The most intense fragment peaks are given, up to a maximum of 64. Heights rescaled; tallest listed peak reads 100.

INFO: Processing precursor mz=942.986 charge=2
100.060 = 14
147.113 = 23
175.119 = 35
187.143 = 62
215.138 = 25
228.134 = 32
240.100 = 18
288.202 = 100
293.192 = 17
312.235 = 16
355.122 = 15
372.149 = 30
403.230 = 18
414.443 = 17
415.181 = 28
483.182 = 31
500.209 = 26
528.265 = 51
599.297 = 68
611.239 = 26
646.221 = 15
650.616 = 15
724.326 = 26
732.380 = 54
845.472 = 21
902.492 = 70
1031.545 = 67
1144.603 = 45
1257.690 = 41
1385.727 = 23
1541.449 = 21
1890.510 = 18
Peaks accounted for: 175.12 y1 +R | 288.20 y2 +I | 403.23 y3 +D | 732.38 y6 +SEL | 845.47 y7 +I | 902.49 y8 +G | 1031.55 y9 +E | 1144.60 y10 +L | 1257.69 y11 +L | 372.15 b3 +QDQ | 500.21 b4 +Q | 355.12 b3-NH3 | 483.18 b4-NH3 | 611.24 b5-NH3 | 724.33 b6-NH3
Candidate: QDQQQLLEGISELDIR (confidence 99%)
PTMs: none
Elemental formula: C79H133N23O30
Cleavages seen: 11 of 15
Protein match: TRPM8 channel-associated factor 2 (TCAF2, A6NFQ2)
Species: Homo sapiens
Neutral mass: 1883.957 Da

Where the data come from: Biological source: Homo sapiens. Sample details: strain: VCaP; material: prostate cancer cell line. Enzyme: trypsin. Fragment spectra were generated by HCD and measured on Q Exactive Plus.